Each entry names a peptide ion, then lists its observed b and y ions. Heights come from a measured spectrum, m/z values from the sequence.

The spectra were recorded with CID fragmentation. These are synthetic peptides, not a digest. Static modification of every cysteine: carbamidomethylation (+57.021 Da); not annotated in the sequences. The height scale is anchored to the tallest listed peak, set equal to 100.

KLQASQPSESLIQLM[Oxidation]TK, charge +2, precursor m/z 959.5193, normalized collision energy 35
#1 370.245 = 3% b3
#2 395.196 = 6% y3
#3 441.282 = 5% b4
#4 475.273 = 1% y8²⁺
#5 508.280 = 8% y4
#6 528.314 = 7% b5
#7 583.310 = 1% y10²⁺
#8 585.312 = 1% b11²⁺
#9 631.837 = 1% y11²⁺
#10 636.339 = 12% y5
#11 656.373 = 29% b6
#12 705.883 = 1% b13²⁺
#13 739.382 = 2% y13²⁺
#14 749.423 = 8% y6
#15 753.425 = 2% b7
#16 762.425 = 3% b14²⁺
#17 835.943 = 2% b15²⁺
#18 838.930 = 6% y15²⁺
#19 840.457 = 2% b8
#20 862.507 = 4% y7
#21 886.467 = 5% b16²⁺
#22 895.472 = 14% y16²⁺
#23 949.539 = 9% y8
#24 969.500 = 6% b9
#25 1056.532 = 3% b10
#26 1078.581 = 3% y9
#27 1165.613 = 3% y10
#28 1169.616 = 9% b11
#29 1262.666 = 100% y11
#30 1282.700 = 22% b12
#31 1390.725 = 7% y12
#32 1410.759 = 12% b13
#33 1477.757 = 12% y13
#34 1523.843 = 10% b14
#35 1548.794 = 8% y14
#36 1670.878 = 2% b15
#37 1676.852 = 1% y15
#38 1771.926 = 1% b16
#39 1789.936 = 1% y16

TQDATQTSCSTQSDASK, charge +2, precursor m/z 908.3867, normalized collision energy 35
#1 305.182 = 7% y3
#2 345.140 = 10% b3
#3 412.193 = 1% y8²⁺
#4 416.178 = 11% b4
#5 420.209 = 9% y4
#6 492.209 = 1% y9²⁺
#7 507.241 = 33% y5
#8 517.225 = 12% b5
#9 586.248 = 1% y11²⁺
#10 635.299 = 17% y6
#11 645.284 = 12% b6
#12 650.278 = 1% y12²⁺
#13 700.802 = 2% y13²⁺
#14 736.320 = 22% y14²⁺
#15 736.347 = 22% y7
#16 746.332 = 15% b7
#17 793.834 = 9% y15²⁺
#18 823.379 = 46% y8
#19 833.364 = 10% b8
#20 857.863 = 3% y16²⁺
#21 983.410 = 46% y9
#22 993.394 = 8% b9
#23 1070.442 = 100% y10
#24 1080.426 = 4% b10
#25 1171.490 = 99% y11
#26 1181.474 = 6% b11
#27 1299.548 = 39% y12
#28 1309.532 = 13% b12
#29 1396.564 = 4% b13
#30 1400.596 = 39% y13
#31 1471.633 = 16% y14
#32 1511.591 = 9% b14
#33 1582.629 = 7% b15
#34 1586.660 = 28% y15
#35 1669.661 = 4% b16

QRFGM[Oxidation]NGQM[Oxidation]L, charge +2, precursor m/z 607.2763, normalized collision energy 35
#1 279.137 = 23% y2
#2 285.167 = 19% b2
#3 318.650 = 1% b5²⁺
#4 404.182 = 1% b7²⁺
#5 432.235 = 4% b3
#6 464.217 = 6% y4
#7 468.211 = 7% b8²⁺
#8 489.257 = 5% b4
#9 541.729 = 100% b9²⁺
#10 543.247 = 35% y9²⁺
#11 578.260 = 14% y5
#12 636.292 = 7% b5
#13 725.296 = 3% y6
#14 750.335 = 7% b6
#15 782.317 = 4% y7
#16 807.357 = 6% b7
#17 929.386 = 22% y8
#18 935.415 = 12% b8
#19 1082.451 = 1% b9
#20 1085.487 = 1% y9

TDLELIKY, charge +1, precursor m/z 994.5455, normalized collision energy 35
#1 310.176 = 10% y2
#2 330.166 = 9% b3
#3 423.260 = 22% y3
#4 459.209 = 16% b4
#5 536.344 = 28% y4
#6 572.293 = 100% b5
#7 665.387 = 5% y5
#8 685.377 = 89% b6
#9 778.471 = 63% y6
#10 813.472 = 37% b7
#11 893.498 = 1% y7

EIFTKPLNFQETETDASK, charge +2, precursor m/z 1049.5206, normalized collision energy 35
#1 305.182 = 2% y3
#2 390.202 = 2% b3
#3 420.209 = 2% y4
#4 491.250 = 3% b4
#5 521.257 = 4% y5
#6 578.262 = 1% y10²⁺
#7 619.345 = 2% b5
#8 635.283 = 1% y11²⁺
#9 650.299 = 2% y6
#10 674.351 = 1% b11²⁺
#11 691.825 = 1% y12²⁺
#12 716.398 = 1% b6
#13 724.875 = 1% b12²⁺
#14 740.352 = 3% y13²⁺
#15 751.347 = 6% y7
#16 789.396 = 1% b13²⁺
#17 804.399 = 10% y14²⁺
#18 829.482 = 2% b7
#19 839.920 = 1% b14²⁺
#20 854.923 = 8% y15²⁺
#21 880.389 = 4% y8
#22 897.433 = 1% b15²⁺
#23 928.457 = 17% y16²⁺
#24 932.952 = 1% b16²⁺
#25 943.525 = 2% b8
#26 976.468 = 2% b17²⁺
#27 984.999 = 4% y17²⁺
#28 1008.448 = 4% y9
#29 1090.593 = 1% b9
#30 1155.516 = 8% y10
#31 1218.652 = 1% b10
#32 1269.559 = 7% y11
#33 1347.694 = 2% b11
#34 1382.643 = 3% y12
#35 1448.742 = 1% b12
#36 1479.696 = 100% y13
#37 1577.785 = 2% b13
#38 1607.791 = 4% y14
#39 1678.832 = 1% b14
#40 1708.839 = 1% y15
#41 1793.859 = 5% b15
#42 1855.907 = 1% y16
#43 1864.896 = 1% b16
#44 1951.928 = 1% b17
#45 1968.991 = 1% y17

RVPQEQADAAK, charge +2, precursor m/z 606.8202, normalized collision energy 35
#1 218.150 = 7% y2
#2 256.177 = 9% b2
#3 289.187 = 33% y3
#4 305.669 = 1% b5²⁺
#5 353.230 = 1% b3
#6 369.698 = 3% b6²⁺
#7 404.214 = 5% y4
#8 405.217 = 4% b7²⁺
#9 430.709 = 1% y8²⁺
#10 462.730 = 8% b8²⁺
#11 475.251 = 6% y5
#12 479.235 = 3% y9²⁺
#13 481.288 = 9% b4
#14 498.249 = 20% b9²⁺
#15 528.770 = 1% y10²⁺
#16 533.767 = 7% b10²⁺
#17 610.331 = 3% b5
#18 732.352 = 3% y7
#19 738.389 = 12% b6
#20 809.426 = 11% b7
#21 860.411 = 1% y8
#22 924.453 = 100% b8
#23 957.464 = 18% y9
#24 995.490 = 37% b9
#25 1056.532 = 4% y10
#26 1066.528 = 60% b10

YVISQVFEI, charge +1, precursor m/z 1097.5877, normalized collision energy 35
#1 376.223 = 4% b3
#2 408.213 = 4% y3
#3 463.255 = 1% b4
#4 507.281 = 1% y4
#5 591.314 = 23% b5
#6 635.340 = 7% y5
#7 690.382 = 58% b6
#8 722.372 = 11% y6
#9 835.456 = 31% y7
#10 837.451 = 40% b7
#11 966.493 = 100% b8

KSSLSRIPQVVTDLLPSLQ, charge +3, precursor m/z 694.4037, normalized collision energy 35
#1 252.145 = 1% b5²⁺
#2 260.160 = 2% y2
#3 303.166 = 1% b3
#4 330.195 = 1% b6²⁺
#5 347.193 = 1% y3
#6 386.737 = 1% b7²⁺
#7 435.264 = 1% b8²⁺
#8 444.245 = 47% y4
#9 499.293 = 1% b9²⁺
#10 503.282 = 1% b5
#11 548.827 = 1% b10²⁺
#12 557.329 = 2% y5
#13 598.362 = 1% b11²⁺
#14 648.885 = 1% b12²⁺
#15 659.383 = 1% b6
#16 670.413 = 1% y6
#17 706.399 = 1% b13²⁺
#18 762.941 = 7% b14²⁺
#19 772.468 = 1% b7
#20 785.440 = 1% y7
#21 789.964 = 1% y14²⁺
#22 819.483 = 100% b15²⁺
#23 833.480 = 1% y15²⁺
#24 868.009 = 2% b16²⁺
#25 886.488 = 1% y8
#26 890.022 = 1% y16²⁺
#27 911.525 = 12% b17²⁺
#28 933.538 = 1% y17²⁺
#29 968.067 = 67% b18²⁺
#30 977.054 = 1% y18²⁺
#31 985.556 = 1% y9
#32 997.579 = 1% b9
#33 1084.625 = 1% y10
#34 1096.647 = 1% b10
#35 1195.716 = 1% b11
#36 1296.763 = 1% b12
#37 1309.736 = 1% y12
#38 1411.790 = 1% b13
#39 1422.820 = 1% y13

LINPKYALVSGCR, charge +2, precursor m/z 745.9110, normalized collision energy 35
#1 227.175 = 4% b2
#2 335.150 = 1% y2
#3 341.218 = 10% b3
#4 346.181 = 1% y6²⁺
#5 365.218 = 1% b6²⁺
#6 392.171 = 9% y3
#7 438.271 = 1% b4
#8 457.279 = 1% b8²⁺
#9 463.232 = 1% y8²⁺
#10 479.203 = 28% y4
#11 527.279 = 33% y9²⁺
#12 550.329 = 1% b10²⁺
#13 566.366 = 3% b5
#14 575.805 = 75% y10²⁺
#15 578.271 = 26% y5
#16 632.827 = 100% y11²⁺
#17 689.369 = 13% y12²⁺
#18 691.356 = 30% y6
#19 729.429 = 18% b6
#20 762.393 = 53% y7
#21 800.466 = 5% b7
#22 913.551 = 4% b8
#23 925.456 = 91% y8
#24 1012.619 = 7% b9
#25 1053.551 = 10% y9
#26 1099.651 = 3% b10
#27 1150.604 = 89% y10
#28 1156.672 = 1% b11
#29 1264.647 = 13% y11
#30 1316.703 = 1% b12
#31 1377.731 = 1% y12

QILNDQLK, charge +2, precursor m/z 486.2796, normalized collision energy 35
#1 147.113 = 10% y1
#2 242.150 = 43% b2
#3 252.145 = 1% y4²⁺
#4 260.197 = 12% y2
#5 355.234 = 11% b3
#6 365.708 = 96% y6²⁺
#7 388.255 = 23% y3
#8 422.250 = 2% y7²⁺
#9 469.277 = 66% b4
#10 503.282 = 62% y4
#11 584.304 = 7% b5
#12 617.325 = 100% y5
#13 712.362 = 2% b6
#14 730.409 = 73% y6
#15 825.446 = 3% b7
#16 843.493 = 4% y7

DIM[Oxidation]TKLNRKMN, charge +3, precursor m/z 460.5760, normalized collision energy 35
#1 133.061 = 4% y1
#2 229.118 = 15% b2
#3 264.101 = 3% y2
#4 303.152 = 2% b5²⁺
#5 359.694 = 4% b6²⁺
#6 376.154 = 5% b3
#7 388.216 = 5% y6²⁺
#8 392.196 = 3% y3
#9 416.715 = 55% b7²⁺
#10 452.263 = 40% y7²⁺
#11 477.201 = 2% b4
#12 502.787 = 52% y8²⁺
#13 548.297 = 8% y4
#14 558.813 = 26% b9²⁺
#15 576.305 = 100% y9²⁺
#16 605.296 = 4% b5
#17 624.334 = 28% b10²⁺
#18 632.847 = 6% y10²⁺
#19 662.340 = 3% y5
#20 718.380 = 1% b6
#21 775.424 = 3% y6
#22 832.423 = 1% b7
#23 903.519 = 1% y7
#24 988.524 = 1% b8
#25 1247.660 = 1% b10